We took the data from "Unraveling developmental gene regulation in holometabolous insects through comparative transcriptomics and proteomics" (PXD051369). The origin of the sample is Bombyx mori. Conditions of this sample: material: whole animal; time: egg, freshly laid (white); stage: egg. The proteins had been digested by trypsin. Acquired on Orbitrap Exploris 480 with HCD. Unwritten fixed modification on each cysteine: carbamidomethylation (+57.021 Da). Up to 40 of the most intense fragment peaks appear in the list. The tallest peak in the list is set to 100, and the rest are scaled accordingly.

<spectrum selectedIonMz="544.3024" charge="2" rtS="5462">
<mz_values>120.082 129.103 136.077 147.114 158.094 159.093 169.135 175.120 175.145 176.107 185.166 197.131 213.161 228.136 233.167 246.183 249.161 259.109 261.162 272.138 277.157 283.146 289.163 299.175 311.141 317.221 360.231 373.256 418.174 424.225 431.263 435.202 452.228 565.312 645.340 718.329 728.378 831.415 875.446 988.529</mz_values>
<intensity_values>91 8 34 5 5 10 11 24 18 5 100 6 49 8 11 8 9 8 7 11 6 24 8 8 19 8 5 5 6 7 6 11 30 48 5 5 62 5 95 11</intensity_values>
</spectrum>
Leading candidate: VLFYIYNR (very high, 99%)
Monoisotopic mass: 1086.5862 Da
Bond coverage: 7 of 7
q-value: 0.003
Stretches of unproven order: none
Peak annotations: 120.082 is Imm-F, 136.077 is Imm-Y, 158.094 is y1-NH3, 175.120 is y1, 185.166 is a2, 213.161 is b2, 233.167 is internal-LF-CO, 249.161 is internal-YI-CO, 261.162 is internal-LF, 272.138 is y2-NH3, 277.157 is internal-YI, 283.146 is internal-FY-CO, 289.163 is y2, 311.141 is internal-FY, 360.231 is b3, 424.225 is internal-LFY, 435.202 is y3-NH3, 452.228 is y3, 565.312 is y4, 728.378 is y5, 875.446 is y6, 988.529 is y7